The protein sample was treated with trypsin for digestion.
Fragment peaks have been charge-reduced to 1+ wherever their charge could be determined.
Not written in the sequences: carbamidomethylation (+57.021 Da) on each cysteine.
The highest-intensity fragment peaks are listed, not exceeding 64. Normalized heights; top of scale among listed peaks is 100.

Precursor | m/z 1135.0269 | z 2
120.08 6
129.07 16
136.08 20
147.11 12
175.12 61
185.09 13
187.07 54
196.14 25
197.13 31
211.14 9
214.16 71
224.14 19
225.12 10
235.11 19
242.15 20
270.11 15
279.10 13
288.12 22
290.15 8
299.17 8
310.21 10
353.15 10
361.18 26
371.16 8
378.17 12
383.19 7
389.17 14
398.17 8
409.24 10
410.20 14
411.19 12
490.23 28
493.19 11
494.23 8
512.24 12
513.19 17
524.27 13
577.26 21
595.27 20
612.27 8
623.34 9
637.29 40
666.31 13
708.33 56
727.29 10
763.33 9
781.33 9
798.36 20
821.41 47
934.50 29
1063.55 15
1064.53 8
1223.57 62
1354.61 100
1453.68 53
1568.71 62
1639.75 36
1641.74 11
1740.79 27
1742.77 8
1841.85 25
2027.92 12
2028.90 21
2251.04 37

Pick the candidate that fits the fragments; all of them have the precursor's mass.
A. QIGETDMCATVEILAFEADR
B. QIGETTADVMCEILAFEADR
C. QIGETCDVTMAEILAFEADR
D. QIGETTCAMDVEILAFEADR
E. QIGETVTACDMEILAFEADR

B, which is QIGETTADVMCEILAFEADR. The b and y ion matches total 14 for A, 19 for B, 14 for C, 15 for D and 15 for E.

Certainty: high, 99%
Annotated peaks: [(175.12, "y1"), (290.15, "y2"), (361.18, "y3"), (490.23, "y4"), (637.29, "y5"), (708.33, "y6"), (821.41, "y7"), (934.50, "y8"), (1063.55, "y9"), (1223.57, "y10"), (1354.61, "y11"), (1453.68, "y12"), (1568.71, "y13"), (1639.75, "y14"), (1740.79, "y15"), (1841.85, "y16"), (2027.92, "y18"), (242.15, "b2"), (299.17, "b3"), (224.14, "b2-H2O"), (225.12, "b2-NH3"), (410.20, "b4-H2O"), (411.19, "b4-NH3"), (512.24, "b5-NH3"), (798.36, "b8-H2O"), (214.16, "a2"), (187.07, "int(GE)"), (270.11, "int(GET-H2O)"), (288.12, "int(GET)"), (389.17, "int(GETT)"), (120.08, "imm(F)")]